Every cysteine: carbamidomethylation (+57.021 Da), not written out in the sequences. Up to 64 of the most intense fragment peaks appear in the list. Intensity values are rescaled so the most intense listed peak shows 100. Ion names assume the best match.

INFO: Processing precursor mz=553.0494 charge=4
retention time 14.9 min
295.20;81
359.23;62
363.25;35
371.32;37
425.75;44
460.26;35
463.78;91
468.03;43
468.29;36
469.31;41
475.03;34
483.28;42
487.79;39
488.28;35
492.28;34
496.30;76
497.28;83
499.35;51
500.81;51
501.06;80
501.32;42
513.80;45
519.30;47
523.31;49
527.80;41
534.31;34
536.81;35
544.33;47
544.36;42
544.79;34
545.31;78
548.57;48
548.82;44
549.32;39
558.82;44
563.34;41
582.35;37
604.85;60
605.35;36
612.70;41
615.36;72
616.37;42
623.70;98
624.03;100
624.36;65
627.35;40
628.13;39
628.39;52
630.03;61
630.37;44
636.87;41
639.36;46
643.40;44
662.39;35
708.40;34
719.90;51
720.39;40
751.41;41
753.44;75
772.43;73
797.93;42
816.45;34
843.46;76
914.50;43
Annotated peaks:
| m/z | ion |
|---|---|
| 295.20 | y2 |
| 359.23 | b3 |
| 536.81 | b10²⁺ |
| 548.82 | precursor-H2O⁴⁺ |
| 604.85 | y11²⁺ |
| 615.36 | b5 |
| 636.87 | b12²⁺ |
| 708.40 | y6 |
| 719.90 | y13²⁺ |
| 751.41 | b14²⁺ |
| 797.93 | y15²⁺ |
Sequences that fit:
  EKTKQGVTEAAEKTKEGVLY 99%
Modifications: none
Monoisotopic mass: 2208.1638 Da
Mass error: +2.1 ppm
Backbone bonds with an ion: 8 of 19
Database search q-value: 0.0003
Protein match: Beta-synuclein (SNCB, Q16143)
Position in protein: 20-39
Taxon: Homo sapiens
Observed mass: 2208.168 Da

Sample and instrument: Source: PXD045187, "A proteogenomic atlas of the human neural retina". Organism(s): Homo sapiens. Recorded for this sample: material: neural retina; clinical group: healthy (no visual impairment). Proteins were cut into peptides with chymotrypsin. Which instrument? timsTOF Pro 2. MS2 resolution: low (0.5 m/z tolerance).